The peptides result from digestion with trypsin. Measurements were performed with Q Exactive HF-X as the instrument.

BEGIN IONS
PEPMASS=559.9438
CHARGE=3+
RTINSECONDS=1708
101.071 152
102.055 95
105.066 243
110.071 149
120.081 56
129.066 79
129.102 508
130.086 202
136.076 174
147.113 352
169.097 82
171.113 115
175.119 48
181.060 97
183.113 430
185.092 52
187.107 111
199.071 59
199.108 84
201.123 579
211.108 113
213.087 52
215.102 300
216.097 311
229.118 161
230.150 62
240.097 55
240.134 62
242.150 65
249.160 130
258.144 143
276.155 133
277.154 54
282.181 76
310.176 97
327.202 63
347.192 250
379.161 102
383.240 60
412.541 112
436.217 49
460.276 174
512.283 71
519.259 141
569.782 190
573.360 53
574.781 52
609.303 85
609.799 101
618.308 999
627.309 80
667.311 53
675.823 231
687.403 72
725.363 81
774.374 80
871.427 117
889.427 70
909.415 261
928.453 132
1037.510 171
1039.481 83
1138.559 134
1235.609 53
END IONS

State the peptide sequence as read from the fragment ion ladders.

The neutral mass of the precursor (m/z 559.9438, 3+) is 1676.810 Da.

Reading from the C-terminal end, the y series starts at water plus a proton (19.018):
y1 147.113: +128.095 = K
y2 276.155: +129.042 = E
y3 347.192: +71.037 = A
y4 460.276: +113.084 = L/I
y5 573.360: +113.084 = L/I
y6 687.403: +114.043 = N
y7 909.415: +222.012 = C(+119.00)
y8 1037.510: +128.095 = K
y9 1138.559: +101.049 = T
y10 1235.609: +97.050 = P
Mass difference, last y ion to MH+: 442.21 = a gap, not read here

The steps fix [442.21 Da]PTKC[Cysteinyl]NLLAEK, where a mass stands for residues that they leave open. L stands for leucine or isoleucine, which have the same mass.

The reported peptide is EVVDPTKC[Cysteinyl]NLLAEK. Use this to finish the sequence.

442.21: EVVD, 442.206 by calculation
Whole peptide: calculated 1676.811 Da, measured 1676.810.

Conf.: highly likely, 90%
Assigned peaks:
102.055,a1
129.102,y1-H2O
130.086,y1-NH3
147.113,y1
171.113,PT-CO internal
185.092,DP-CO internal
187.107,VD-CO internal
199.108,PT internal
201.123,a2
211.108,b2-H2O
213.087,DP internal
215.102,VD internal
229.118,b2
230.150,TK internal
258.144,y2-H2O
276.155,y2
310.176,b3-H2O
327.202,PTK internal
347.192,y3
460.276,y4
519.259,y8(2+)
569.782,y9(2+)
573.360,y5
609.303,y10-H2O(2+)
609.799,y10-NH3(2+)
618.308,y10(2+)
667.311,y11-NH3(2+)
675.823,y11(2+)
687.403,y6
725.363,y12(2+)
909.415,y7
1037.510,y8
1138.559,y9
1235.609,y10